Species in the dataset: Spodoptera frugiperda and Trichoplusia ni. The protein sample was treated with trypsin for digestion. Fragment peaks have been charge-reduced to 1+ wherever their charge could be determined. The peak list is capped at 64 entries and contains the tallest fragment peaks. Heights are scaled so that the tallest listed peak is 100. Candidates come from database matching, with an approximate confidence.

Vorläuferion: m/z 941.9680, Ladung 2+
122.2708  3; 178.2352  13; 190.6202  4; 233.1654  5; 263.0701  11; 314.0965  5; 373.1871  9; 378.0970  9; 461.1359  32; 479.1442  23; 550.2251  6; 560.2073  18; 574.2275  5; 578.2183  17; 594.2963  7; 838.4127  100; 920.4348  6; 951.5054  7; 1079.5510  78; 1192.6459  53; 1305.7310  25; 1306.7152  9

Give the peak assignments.
263.07 is b2, 314.10 is b3-CH4SO, 373.19 is internal PFQ, 378.10 is b3, 461.14 is b4-H2O, 479.14 is b4, 560.21 is b5-H2O, 578.22 is b5, 594.30 is y5, 838.41 is y7, 951.51 is y8, 1079.55 is y10, 1192.65 is y11, 1305.73 is y12

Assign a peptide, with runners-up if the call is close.
M(ox)DDTVILGALPFQSMTK (prob. 99%)

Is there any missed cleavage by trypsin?
Missed cleavages: none.

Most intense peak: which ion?
That peak, m/z 838.4127, is y7: the last 7 residues (PFQSMTK), charge 1+.